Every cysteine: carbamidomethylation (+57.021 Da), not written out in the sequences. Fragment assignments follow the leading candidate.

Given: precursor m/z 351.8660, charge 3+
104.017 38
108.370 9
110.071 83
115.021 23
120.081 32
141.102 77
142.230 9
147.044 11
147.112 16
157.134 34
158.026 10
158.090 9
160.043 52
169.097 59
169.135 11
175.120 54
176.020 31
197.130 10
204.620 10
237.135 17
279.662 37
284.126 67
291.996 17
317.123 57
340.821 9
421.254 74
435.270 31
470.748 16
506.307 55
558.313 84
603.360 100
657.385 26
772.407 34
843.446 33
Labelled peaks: y4 at 558.313 | H immonium at 110.071 | y3 at 421.254 | internal PAD at 284.126 | y1 at 175.120 | y4++ at 279.662 | y6 at 772.407 | y7 at 843.446 | F immonium at 120.081 | y5 at 657.385 | y8++ at 470.748 | y1-NH3 at 158.090
First choice: LPADVHFVR, 99%
Mods: none
Monoisotopic mass: 1052.5767 Da
Precursor error: -0.5 ppm
Explained intensity: 44%
Observed mass: 1052.576 Da

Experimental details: Digestion of the proteins employed trypsin. These spectra were measured on Orbitrap Fusion. The peak lists were processed by MaxQuant, which moves fragments of known charge to their 1+ m/z.